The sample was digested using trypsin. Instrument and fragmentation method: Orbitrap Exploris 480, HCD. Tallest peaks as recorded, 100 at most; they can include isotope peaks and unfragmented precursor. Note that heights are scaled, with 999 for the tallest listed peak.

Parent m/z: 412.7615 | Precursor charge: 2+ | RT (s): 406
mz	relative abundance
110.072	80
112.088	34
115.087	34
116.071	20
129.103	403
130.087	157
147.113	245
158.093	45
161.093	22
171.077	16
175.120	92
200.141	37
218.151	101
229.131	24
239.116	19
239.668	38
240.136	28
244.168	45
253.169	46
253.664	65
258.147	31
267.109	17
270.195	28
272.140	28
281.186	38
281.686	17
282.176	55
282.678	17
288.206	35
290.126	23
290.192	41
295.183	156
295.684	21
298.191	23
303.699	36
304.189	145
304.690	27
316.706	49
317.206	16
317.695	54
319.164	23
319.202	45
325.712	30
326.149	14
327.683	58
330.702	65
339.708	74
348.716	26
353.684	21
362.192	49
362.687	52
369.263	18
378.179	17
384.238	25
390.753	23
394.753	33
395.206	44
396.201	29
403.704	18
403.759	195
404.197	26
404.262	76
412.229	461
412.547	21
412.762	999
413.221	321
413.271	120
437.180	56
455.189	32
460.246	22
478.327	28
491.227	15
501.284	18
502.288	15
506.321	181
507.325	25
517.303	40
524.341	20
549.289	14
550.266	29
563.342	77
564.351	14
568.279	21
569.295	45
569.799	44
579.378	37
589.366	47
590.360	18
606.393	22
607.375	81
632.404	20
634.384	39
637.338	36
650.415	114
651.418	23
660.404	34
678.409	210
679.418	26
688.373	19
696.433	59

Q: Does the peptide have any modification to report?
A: None to report.

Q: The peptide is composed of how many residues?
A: The peptide has 7 residues.

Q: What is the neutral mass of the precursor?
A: Applying (m/z − 1.00728) × 2 yields 823.508 Da.

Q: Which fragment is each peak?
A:
ion	m/z
imm. H	110.072
imm. R-NH3	112.088
y(1)-H2O	129.103
y(1)-NH3	130.087
y(1)	147.113
y(2)-H2O	200.141
y(2)	218.151
int HT	239.116
b(2)-NH3	253.169
b(4)(2+)	253.664
b(2)	270.195
b(5)-H2O(2+)	295.183
b(5)-H2O(2+) 13C	295.684
b(5)(2+)	304.189
b(5)(2+) 13C	304.690
y(3)	319.202
b(6)-H2O(2+)	330.702
b(6)(2+)	339.708
b(3)	369.263
precursor-H2O(2+)	403.759
precursor-H2O(2+) 13C	404.262
precursor(2+)	412.762
a(4)	478.327
b(4)	506.321
b(4) 13C	507.325
a(5)	579.378
b(5)-H2O	589.366
b(5)	607.375
a(6)	650.415
a(6) 13C	651.418
b(6)-H2O	660.404
b(6)	678.409
b(6) 13C	679.418

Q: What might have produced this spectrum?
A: LRVHTAK
Conf.: confident

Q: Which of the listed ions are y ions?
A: y1, y2 and y3.

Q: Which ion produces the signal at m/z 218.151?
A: Assignment for m/z 218.151: y(2), i.e. the last 2 residues (AK), charge 1+.